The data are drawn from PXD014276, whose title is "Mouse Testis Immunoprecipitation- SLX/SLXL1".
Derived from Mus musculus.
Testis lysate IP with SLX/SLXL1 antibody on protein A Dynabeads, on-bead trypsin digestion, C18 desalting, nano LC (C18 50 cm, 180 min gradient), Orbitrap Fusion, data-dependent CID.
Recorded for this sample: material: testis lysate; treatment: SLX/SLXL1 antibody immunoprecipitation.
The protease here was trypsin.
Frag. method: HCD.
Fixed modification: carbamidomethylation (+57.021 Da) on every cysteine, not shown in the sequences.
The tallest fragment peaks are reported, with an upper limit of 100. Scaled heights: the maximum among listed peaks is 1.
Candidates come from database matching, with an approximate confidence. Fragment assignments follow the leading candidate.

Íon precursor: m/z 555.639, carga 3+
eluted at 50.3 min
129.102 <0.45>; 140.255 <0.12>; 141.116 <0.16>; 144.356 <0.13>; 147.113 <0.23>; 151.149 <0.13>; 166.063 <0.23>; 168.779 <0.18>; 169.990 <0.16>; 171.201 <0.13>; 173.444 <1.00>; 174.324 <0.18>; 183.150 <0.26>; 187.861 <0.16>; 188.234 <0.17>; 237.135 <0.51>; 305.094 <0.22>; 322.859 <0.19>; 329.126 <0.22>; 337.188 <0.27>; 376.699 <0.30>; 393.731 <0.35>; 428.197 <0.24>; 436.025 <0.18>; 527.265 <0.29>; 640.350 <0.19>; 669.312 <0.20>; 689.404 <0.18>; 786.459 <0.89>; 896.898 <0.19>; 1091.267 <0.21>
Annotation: y1-H2O 129.102 | y1 147.113 | b2 237.135 | int. SCG 305.094 | int. PAC 329.126 | y7(2+) 393.731 | int. PACV 428.197 | int. PACVV 527.265 | int. PACVVL 640.350 | b6 669.312 | y6 689.404 | y7 786.459
Plausible peptides:
  VHSCGKPIPACVVLK | 90%
Calculated monoisotopic mass: 1663.8902 Da
Matched intensity: 48%
Cleavages seen: 5 of 14
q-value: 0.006
Order taken from the database: V1-H2, S3-K6, P7-I8, A10-L14